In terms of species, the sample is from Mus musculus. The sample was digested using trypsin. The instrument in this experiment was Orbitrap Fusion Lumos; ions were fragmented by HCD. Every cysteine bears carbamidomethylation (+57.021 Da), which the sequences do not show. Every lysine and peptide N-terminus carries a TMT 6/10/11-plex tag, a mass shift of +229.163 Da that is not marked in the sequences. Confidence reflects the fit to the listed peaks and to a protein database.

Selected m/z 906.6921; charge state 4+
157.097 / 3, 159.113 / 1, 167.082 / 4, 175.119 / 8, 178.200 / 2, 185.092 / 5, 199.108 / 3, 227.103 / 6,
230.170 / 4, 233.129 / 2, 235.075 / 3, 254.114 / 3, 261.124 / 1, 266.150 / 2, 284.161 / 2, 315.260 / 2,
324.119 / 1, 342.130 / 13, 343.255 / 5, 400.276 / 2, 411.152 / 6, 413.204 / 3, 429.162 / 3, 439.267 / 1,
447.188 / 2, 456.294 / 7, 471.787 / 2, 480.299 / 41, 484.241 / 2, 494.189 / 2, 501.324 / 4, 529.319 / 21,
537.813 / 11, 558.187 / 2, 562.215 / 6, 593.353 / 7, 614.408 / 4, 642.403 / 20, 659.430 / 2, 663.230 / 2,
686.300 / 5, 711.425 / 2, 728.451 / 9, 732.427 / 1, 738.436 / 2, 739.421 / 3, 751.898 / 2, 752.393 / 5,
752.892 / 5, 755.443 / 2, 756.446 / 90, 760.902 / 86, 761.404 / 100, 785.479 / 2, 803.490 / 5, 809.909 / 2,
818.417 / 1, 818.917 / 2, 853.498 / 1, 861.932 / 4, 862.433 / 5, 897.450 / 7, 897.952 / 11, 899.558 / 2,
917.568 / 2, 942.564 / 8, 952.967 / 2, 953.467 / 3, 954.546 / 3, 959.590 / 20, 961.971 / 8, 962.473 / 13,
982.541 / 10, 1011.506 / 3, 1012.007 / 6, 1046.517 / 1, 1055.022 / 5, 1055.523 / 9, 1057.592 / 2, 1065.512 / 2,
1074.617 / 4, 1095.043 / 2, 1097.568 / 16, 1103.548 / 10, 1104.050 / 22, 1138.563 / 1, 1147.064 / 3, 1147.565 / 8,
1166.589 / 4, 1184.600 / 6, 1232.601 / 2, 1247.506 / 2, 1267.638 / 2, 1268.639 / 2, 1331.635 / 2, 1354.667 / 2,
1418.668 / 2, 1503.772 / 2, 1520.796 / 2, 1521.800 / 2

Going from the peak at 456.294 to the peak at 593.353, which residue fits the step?
The gap amounts to 137.059; the matching residue is histidine (H) at residue mass 137.059.

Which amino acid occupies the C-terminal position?
R = arginine.

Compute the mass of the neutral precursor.
In daltons, 3622.739, from (m/z − 1.00728) × 4.

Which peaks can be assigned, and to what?
157.097 (int(SP-28)) | 167.082 (int(SP-18)) | 175.119 (y1) | 185.092 (int(SP)) | 199.108 (int(PE-28)) | 227.103 (int(PE)) | 230.170 (tag ion) | 233.129 (int(PY-28)) | 235.075 (int(SM[Oxidation])) | 261.124 (int(PY)) | 266.150 (int(PSV-18)) | 284.161 (int(PSV)) | 315.260 (a1) | 324.119 (int(PED-18)) | 342.130 (int(PED)) | 343.255 (b1) | 400.276 (b2) | 413.204 (int(PSVE)) | 429.162 (int(PEDS)) | 439.267 (y4-17) | 447.188 (int(DPYA)) | 456.294 (y4) | 471.787 (y8-17^2) | 480.299 (y8^2) | 484.241 (int(PSVEA)) | 501.324 (a3) | 529.319 (b3) | 537.813 (y9^2) | 562.215 (int(PYADD)) | 593.353 (y5) | 614.408 (a4) | 642.403 (b4) | 663.230 (int(PEDSM[Oxidation]S)) | 728.451 (a5) | 732.427 (y6-17) | 738.436 (b5-18) | 739.421 (b5-17) | 751.898 (y13-18^2) | 752.393 (y13-17^2) | 752.892 (y13-17^2 isotope) | 756.446 (b5) | 760.902 (y13^2) | 761.404 (y13^2 isotope) | 809.909 (y14-17^2) | 818.417 (y14^2) | 818.917 (y14^2 isotope) | 853.498 (b6) | 861.932 (y15^2) | 862.433 (y15^2 isotope) | 897.450 (y16^2) | 897.952 (y16^2 isotope) | 942.564 (y8-17) | 952.967 (y17-18^2) | 953.467 (y17-17^2) | 954.546 (a7) | 959.590 (y8) | 961.971 (y17^2) | 962.473 (y17^2 isotope) | 982.541 (b7) | 1011.506 (y18^2) | 1012.007 (y18^2 isotope) | 1046.517 (y19-17^2) | 1055.022 (y19^2) | 1055.523 (y19^2 isotope) | 1057.592 (y9-17) | 1074.617 (y9) | 1095.043 (y20-17^2) | 1097.568 (b8) | 1103.548 (y20^2) | 1104.050 (y20^2 isotope) | 1147.064 (y21^2) | 1147.565 (y21^2 isotope) | 1166.589 (b9-18) | 1184.600 (b9) | 1267.638 (b10-64) | 1268.639 (b10-64 isotope) | 1331.635 (b10) | 1354.667 (b11-64) | 1418.668 (b11) | 1503.772 (y13-17) | 1520.796 (y13) | 1521.800 (y13 isotope)

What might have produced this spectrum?
#1 IGELNPEDSM[Oxidation]SPSVEASDPYADDPIRHPALR - secure

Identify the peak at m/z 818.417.
The ion y14^2 accounts for m/z 818.417: the last 14 residues (DPYADDPIRHPALR), charge 2+.

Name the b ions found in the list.
b1, b2, b3, b4, b5, b6, b7, b8, b9, b10 and b11.

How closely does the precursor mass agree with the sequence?
Since the calculated m/z is 906.6926, the error works out to -0.5 ppm.

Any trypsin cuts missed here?
The missed-cleavage count is 1, with no cut after R26.